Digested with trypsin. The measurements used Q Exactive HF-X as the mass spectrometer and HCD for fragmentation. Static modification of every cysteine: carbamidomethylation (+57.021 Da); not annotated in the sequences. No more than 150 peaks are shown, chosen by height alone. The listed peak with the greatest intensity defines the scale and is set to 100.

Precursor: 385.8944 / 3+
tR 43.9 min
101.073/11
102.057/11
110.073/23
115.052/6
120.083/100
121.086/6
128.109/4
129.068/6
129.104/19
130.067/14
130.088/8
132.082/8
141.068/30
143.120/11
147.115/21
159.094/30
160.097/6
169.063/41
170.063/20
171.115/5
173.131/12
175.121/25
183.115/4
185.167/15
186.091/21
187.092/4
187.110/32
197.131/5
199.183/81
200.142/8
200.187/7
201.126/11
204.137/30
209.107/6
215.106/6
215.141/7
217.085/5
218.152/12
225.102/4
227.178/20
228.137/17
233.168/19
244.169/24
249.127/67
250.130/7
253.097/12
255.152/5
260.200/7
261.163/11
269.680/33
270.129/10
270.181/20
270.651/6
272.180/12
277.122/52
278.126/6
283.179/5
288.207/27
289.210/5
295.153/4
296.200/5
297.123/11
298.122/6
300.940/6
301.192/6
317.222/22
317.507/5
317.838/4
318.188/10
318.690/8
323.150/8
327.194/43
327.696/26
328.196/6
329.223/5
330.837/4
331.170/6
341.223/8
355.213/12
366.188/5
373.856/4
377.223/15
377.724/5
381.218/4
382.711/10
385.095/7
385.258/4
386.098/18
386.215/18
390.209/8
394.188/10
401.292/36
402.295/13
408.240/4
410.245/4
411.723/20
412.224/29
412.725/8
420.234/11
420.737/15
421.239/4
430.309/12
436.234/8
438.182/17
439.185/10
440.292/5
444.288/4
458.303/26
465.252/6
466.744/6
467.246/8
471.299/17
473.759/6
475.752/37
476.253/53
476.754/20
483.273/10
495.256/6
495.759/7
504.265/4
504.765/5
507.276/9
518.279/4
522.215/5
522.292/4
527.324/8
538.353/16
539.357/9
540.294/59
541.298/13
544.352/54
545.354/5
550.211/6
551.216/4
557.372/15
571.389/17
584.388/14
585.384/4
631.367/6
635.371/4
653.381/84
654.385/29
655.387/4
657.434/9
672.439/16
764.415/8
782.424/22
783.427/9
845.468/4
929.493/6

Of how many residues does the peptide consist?
The peptide has 11 residues.

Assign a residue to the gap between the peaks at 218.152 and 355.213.
Taking the difference yields 137.061, in agreement with histidine (H), residue mass 137.059.

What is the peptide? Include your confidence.
IIFELGGAHAK
Match probability: 99%

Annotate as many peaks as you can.
147.115 is y1 | 218.152 is y2 | 355.213 is y3 | 483.273 is y5 | 540.294 is y6 | 270.651 is y6++ | 653.381 is y7 | 327.194 is y7++ | 782.424 is y8 | 929.493 is y9 | 465.252 is y9++ | 227.178 is b2 | 129.104 is y1-H2O | 130.088 is y1-NH3 | 200.142 is y2-H2O | 201.126 is y2-NH3 | 408.240 is y4-H2O | 764.415 is y8-H2O | 382.711 is y8-H2O++ | 199.183 is a2 | 186.091 is int GGA | 228.137 is int LGG | 323.150 is int GGAH | 390.209 is int IFE | 102.057 is imm(E) | 110.073 is imm(H) | 120.083 is imm(F) | 121.086 is imm(F) 13C | 200.187 is a2 13C | 327.696 is y7++ 13C | 328.196 is y7++ 13C2 | 541.298 is y6 13C | 654.385 is y7 13C | 655.387 is y7 13C2 | 783.427 is y8 13C

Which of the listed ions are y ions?
y1, y2, y3, y5, y6, y7, y8 and y9.

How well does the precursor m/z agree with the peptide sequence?
Error +14.3 ppm vs. calculated m/z 385.8889.